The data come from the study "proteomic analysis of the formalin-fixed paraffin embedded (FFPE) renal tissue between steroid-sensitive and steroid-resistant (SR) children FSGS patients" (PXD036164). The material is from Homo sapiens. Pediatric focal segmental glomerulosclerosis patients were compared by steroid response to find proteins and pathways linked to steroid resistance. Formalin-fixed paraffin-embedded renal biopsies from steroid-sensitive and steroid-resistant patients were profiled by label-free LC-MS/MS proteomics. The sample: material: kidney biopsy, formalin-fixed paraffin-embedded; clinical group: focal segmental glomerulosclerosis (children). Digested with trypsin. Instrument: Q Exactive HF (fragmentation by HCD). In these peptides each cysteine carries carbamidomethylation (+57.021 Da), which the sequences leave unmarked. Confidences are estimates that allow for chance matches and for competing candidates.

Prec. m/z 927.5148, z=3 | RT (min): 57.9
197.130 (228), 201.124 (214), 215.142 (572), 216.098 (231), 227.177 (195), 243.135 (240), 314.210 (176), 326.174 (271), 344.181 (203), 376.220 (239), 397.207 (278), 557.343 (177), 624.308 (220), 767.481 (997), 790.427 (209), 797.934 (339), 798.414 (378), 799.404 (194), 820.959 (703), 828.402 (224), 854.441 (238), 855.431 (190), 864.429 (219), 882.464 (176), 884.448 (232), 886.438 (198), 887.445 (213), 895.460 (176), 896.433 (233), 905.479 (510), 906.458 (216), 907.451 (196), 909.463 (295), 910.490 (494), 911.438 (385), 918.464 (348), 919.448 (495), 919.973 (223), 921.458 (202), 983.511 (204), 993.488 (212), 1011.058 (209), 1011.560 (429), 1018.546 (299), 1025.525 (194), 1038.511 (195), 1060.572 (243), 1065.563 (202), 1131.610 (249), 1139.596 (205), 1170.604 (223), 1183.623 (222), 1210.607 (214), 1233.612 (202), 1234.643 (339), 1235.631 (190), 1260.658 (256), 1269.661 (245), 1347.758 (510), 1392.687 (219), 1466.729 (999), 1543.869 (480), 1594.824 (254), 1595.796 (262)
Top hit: EITASSAVSILIKPEQETDPLPVVSR isolated at M+1
Match probability: 65%
Peak identities: 557.343 is y5 | 767.481 is y7 | 1466.729 is y13 | 1594.824 is y14 | 797.934 is y14²⁺ | 1011.058 is y18²⁺ | 243.135 is b2 | 344.181 is b3 | 1260.658 is y24-NH3²⁺ | 326.174 is b3-H2O | 397.207 is b4-H2O | 828.402 is b9-H2O | 215.142 is a2 | 314.210 is int. SIL | 1011.560 is y18²⁺ 13C